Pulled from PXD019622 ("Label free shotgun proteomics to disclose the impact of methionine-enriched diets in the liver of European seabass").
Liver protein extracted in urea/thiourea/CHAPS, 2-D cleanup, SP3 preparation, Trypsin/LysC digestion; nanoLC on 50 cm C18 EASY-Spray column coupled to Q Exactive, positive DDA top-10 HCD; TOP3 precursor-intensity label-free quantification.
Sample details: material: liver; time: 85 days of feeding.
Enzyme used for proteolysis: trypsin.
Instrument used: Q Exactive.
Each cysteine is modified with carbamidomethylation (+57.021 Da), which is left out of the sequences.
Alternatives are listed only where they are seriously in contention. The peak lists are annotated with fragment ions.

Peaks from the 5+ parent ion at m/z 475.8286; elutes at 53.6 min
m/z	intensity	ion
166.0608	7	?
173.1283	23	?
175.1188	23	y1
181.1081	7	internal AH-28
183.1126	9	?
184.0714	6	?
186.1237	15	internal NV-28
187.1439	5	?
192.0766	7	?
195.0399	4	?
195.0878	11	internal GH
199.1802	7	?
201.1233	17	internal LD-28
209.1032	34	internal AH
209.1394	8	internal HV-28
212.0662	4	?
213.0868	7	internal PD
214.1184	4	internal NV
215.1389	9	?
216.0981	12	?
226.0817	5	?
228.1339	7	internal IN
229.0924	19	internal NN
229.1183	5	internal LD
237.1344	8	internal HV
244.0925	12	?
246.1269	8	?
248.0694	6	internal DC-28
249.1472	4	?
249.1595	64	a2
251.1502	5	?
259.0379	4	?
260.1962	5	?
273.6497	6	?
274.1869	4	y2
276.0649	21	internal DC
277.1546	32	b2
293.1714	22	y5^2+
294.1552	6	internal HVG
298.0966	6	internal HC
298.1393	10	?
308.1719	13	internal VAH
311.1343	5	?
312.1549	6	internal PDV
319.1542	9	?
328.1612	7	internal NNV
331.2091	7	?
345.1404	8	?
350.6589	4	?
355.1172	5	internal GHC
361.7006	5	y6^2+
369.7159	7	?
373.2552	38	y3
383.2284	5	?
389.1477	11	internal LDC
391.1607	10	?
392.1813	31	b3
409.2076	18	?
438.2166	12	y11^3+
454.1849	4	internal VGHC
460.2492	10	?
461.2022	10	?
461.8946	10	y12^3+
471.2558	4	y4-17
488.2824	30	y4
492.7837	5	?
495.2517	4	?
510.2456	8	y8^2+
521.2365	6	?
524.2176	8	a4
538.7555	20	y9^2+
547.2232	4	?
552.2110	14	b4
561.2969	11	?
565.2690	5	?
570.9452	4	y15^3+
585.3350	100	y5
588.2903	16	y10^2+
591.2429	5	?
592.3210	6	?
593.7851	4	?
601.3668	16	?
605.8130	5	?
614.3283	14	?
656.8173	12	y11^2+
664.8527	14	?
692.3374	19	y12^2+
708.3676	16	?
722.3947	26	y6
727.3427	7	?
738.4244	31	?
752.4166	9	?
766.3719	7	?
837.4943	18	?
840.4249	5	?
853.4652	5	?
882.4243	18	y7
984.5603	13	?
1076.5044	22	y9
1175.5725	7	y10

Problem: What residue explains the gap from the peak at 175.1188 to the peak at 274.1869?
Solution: The step is 99.0681; valine (V) has residue mass 99.0684 and matches it.

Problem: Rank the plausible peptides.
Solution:
- YLDCINNVAHVGHCHPDVVR - confident

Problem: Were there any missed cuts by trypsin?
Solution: Missed sites: 0.